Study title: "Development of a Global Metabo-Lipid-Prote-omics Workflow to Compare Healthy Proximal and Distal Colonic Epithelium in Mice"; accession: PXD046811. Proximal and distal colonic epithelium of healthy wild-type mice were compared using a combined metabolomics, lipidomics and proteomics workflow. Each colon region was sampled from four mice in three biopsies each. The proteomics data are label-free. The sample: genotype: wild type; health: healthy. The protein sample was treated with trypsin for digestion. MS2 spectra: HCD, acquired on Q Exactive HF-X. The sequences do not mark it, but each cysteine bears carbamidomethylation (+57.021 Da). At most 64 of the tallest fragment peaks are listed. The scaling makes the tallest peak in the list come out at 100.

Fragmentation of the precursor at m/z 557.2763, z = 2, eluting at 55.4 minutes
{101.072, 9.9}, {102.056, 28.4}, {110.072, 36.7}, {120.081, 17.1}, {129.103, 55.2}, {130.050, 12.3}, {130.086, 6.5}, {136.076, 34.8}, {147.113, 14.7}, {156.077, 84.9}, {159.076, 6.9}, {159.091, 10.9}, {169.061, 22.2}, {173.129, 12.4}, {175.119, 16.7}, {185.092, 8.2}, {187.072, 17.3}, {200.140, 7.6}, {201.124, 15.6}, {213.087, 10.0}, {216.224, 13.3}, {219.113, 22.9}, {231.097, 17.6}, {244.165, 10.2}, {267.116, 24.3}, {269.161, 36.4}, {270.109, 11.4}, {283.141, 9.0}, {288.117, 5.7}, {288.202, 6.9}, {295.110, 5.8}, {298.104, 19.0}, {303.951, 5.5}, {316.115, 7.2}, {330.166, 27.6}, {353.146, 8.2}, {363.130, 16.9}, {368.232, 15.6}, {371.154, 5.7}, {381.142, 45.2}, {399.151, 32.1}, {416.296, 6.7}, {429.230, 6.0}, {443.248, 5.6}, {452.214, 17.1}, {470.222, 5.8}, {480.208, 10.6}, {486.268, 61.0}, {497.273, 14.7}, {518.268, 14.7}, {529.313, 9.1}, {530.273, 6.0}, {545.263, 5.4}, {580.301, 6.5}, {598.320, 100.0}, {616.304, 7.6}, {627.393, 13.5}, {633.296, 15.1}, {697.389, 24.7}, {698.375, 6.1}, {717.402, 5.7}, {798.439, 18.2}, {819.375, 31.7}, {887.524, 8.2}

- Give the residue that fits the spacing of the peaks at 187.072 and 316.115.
  A difference of 129.043 is observed; it matches glutamate (E), residue mass 129.043.

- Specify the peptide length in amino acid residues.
  Its length is 10 residues.

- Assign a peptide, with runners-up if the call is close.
  * EGETVTEVIH	0.99

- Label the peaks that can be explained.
  102.056 a1 | 110.072 immonium H | 156.077 y1 | 159.076 a2 | 169.061 b2-H2O | 173.129 TV-CO internal | 187.072 b2 | 201.124 TV internal | 213.087 ET-H2O internal | 231.097 ET internal | 269.161 y2 | 288.117 a3 | 298.104 b3-H2O | 316.115 b3 | 330.166 ETV internal | 368.232 y3 | 399.151 b4-H2O | 443.248 TEVI internal | 497.273 y4 | 598.320 y5 | 697.389 y6 | 798.439 y7

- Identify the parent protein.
  Periostin (Postn, Q62009), residues 718 to 727.

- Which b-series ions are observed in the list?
  b2 and b3.

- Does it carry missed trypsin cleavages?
  None.